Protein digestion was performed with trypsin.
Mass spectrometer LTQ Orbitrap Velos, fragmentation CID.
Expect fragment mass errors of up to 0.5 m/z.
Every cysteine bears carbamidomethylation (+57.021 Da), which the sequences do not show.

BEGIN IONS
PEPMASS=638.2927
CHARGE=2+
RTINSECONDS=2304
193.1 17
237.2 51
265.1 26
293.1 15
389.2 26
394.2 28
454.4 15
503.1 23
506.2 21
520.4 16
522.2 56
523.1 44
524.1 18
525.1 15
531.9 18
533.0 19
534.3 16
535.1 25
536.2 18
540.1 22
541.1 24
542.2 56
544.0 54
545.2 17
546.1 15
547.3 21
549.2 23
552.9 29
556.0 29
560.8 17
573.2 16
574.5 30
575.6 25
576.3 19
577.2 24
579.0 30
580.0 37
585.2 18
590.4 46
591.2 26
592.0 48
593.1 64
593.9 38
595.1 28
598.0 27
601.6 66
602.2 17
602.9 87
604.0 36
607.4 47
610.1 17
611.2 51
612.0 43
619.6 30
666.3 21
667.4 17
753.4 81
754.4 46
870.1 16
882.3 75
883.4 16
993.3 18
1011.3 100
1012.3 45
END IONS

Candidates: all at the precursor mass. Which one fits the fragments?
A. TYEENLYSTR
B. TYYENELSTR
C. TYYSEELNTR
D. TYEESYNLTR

Best fit: D
b and y ions matched in the spectrum: 7 for A, 3 for B, 4 for C and 11 for D.

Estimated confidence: almost certain
Annotated peaks: y3 at 389.2 | y4 at 503.1 | y5 at 666.3 | y6 at 753.4 | y7 at 882.3 | y8 at 1011.3 | b2 at 265.1 | b3 at 394.2 | b5 at 610.1 | a2 at 237.2 | y8 2+ or b4-NH3 at 506.2 | y6 13C at 754.4 | y7 13C at 883.4 | y8 13C at 1012.3